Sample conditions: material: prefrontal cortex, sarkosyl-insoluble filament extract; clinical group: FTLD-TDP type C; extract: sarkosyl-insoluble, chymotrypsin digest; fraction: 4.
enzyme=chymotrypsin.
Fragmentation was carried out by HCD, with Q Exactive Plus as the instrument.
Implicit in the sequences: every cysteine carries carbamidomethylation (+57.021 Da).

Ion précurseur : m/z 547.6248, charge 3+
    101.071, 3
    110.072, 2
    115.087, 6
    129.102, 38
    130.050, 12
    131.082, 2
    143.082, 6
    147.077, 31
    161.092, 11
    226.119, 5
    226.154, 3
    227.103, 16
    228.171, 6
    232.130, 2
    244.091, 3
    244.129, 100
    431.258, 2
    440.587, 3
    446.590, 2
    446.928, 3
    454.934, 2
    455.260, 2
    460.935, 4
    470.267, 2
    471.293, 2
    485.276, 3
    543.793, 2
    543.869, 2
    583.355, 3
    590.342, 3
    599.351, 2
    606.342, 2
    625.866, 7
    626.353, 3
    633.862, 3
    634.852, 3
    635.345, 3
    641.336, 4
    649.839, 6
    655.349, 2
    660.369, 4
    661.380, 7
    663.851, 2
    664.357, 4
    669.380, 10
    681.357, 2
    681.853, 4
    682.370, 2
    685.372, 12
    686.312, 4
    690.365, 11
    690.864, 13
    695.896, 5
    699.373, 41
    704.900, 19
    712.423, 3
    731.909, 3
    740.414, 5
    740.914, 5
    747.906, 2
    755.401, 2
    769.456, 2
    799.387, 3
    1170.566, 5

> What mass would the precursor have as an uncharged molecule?
Take the m/z, subtract 1.00728, multiply what remains by 3, and you get 1639.853 Da.

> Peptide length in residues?
15 residues in total.

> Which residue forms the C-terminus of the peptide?
Glutamine (Q)

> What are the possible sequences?
VKKDQLGKNEEGAPQ, probability 0.98

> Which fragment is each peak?
147.08,y1+
244.13,y2+
1170.57,y11+
228.17,b2+
471.29,b4+
599.35,b5+
769.46,b7+
635.35,b11++
663.85,b12++
699.37,b13++
747.91,b14++
130.05,y1-NH3+
226.12,y2-H2O+
227.10,y2-NH3+
690.37,b13-H2O++
690.86,b13-NH3++
244.09,internal DQ
485.28,internal KDQL
101.07,immonium Q
664.36,b12++ isotope

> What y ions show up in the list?
y1, y2 and y11.